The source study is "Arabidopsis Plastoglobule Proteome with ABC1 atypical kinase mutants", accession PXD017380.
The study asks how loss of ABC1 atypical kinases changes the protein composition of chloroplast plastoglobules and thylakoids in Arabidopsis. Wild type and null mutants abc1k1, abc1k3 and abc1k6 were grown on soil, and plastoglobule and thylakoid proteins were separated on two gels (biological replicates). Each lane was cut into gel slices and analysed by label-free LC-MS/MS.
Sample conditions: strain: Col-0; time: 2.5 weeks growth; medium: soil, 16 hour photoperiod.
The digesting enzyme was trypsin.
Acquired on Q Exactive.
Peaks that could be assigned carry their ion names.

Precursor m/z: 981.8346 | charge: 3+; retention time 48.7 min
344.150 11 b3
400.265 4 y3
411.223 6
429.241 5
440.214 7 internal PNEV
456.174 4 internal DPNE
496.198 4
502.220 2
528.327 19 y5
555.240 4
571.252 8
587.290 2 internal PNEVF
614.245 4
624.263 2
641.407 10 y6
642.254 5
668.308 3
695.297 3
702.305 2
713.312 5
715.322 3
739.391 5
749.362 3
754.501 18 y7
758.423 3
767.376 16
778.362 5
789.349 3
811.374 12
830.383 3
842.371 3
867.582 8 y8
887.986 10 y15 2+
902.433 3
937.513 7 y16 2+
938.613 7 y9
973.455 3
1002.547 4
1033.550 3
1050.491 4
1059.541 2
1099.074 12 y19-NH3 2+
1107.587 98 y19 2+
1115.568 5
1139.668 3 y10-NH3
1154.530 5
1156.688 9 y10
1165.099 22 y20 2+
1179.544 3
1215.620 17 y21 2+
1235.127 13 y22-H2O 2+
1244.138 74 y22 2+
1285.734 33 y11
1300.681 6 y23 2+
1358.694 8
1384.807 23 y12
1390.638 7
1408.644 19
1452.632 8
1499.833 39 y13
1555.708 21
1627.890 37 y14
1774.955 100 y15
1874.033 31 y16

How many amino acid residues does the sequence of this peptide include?
Its length is 26 residues.

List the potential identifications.
1. EVDIGTDPNEVFQDVEW(diox)AILIGAKPR	90%